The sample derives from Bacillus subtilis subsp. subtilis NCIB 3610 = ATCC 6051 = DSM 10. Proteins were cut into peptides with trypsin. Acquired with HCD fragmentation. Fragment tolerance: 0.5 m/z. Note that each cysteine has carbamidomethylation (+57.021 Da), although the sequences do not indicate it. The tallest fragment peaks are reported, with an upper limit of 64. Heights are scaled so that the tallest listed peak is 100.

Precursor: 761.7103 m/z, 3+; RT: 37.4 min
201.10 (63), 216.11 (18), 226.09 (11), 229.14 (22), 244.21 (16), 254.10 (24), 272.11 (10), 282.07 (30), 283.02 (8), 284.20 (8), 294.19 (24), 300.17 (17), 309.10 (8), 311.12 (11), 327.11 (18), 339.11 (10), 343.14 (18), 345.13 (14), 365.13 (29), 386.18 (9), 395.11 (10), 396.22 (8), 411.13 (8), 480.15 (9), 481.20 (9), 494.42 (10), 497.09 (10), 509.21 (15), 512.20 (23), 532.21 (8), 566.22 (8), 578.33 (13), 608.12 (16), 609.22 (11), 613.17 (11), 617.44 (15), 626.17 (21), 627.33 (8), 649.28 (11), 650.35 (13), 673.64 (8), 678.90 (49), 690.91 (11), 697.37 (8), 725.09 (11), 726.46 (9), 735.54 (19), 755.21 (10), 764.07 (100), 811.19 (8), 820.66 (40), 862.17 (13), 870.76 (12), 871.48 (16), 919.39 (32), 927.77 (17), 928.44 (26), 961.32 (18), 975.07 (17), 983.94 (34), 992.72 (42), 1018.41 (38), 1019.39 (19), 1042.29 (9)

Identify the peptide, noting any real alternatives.
1. EAVENTLGIGSGHGPTNHFAFK: 99%

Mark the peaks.
764.07 y15^2; 201.10 b2; 678.90 y13^2; 992.72 y19^2; 820.66 y16^2; 1018.41 y9; 282.07 b3-H2O; 365.13 y3; 294.19 y2; 512.20 y4; 626.17 b6-H2O; 1019.39 y9 13C; 735.54 y14^2; 961.32 y8; 300.17 b3; 650.35 y12^2; 578.33 y10^2; 870.76 y17^2; 649.28 y5; 272.11 a3 or b5^2; 1042.29 y20^2; 627.33 b6-H2O 13C; 411.13 b4-H2O

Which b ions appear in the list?
b2 and b3.

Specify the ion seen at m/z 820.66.
The peak at m/z 820.66 comes from y16^2, that is, the last 16 residues (LGIGSGHGPTNHFAFK), charge 2+.

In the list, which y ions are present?
y2, y3, y4, y5, y8, y9, y10, y12, y13, y14, y15, y16, y17, y19 and y20.